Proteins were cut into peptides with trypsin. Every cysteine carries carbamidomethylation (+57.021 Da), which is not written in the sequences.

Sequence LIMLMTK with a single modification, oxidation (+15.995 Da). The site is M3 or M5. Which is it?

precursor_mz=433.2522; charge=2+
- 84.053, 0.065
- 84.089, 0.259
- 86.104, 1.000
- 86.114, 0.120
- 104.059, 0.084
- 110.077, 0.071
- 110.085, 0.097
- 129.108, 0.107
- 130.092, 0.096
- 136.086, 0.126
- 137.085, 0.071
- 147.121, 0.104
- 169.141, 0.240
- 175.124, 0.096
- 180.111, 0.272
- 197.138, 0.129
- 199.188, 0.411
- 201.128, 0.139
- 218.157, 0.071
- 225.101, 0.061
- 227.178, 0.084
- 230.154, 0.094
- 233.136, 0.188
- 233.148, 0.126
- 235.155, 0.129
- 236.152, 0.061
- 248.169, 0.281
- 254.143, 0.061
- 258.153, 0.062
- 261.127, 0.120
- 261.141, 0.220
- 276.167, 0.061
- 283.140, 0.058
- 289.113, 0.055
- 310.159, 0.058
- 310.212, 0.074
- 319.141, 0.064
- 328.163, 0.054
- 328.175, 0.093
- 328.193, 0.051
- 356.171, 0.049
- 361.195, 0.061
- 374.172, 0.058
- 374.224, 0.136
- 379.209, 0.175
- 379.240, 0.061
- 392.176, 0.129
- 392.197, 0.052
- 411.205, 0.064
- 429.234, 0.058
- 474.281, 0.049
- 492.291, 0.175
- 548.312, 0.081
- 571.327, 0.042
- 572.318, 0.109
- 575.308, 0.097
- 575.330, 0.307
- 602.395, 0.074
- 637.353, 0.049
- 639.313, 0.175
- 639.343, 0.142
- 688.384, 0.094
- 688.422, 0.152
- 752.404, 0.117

Assigned site M3: LIM(+15.99)LMTK. Placement on M3 fits b3 at 374.224, y3 at 379.209 and y4 at 492.291; placement on M5 does not.

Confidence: 99%
Peak assignments: 130.092 (y1-NH3) | 199.188 (a2) | 227.178 (b2) | 230.154 (y2-H2O) | 248.169 (y2) | 310.212 (b3-CH4SO) | 361.195 (y3-H2O) | 374.224 (b3) | 379.209 (y3) | 392.176 (int. M(+15.99)LM) | 474.281 (y4-H2O) | 492.291 (y4) | 575.330 (y5-CH4SO) | 639.313 (y5) | 688.422 (y6-CH4SO) | 752.404 (y6)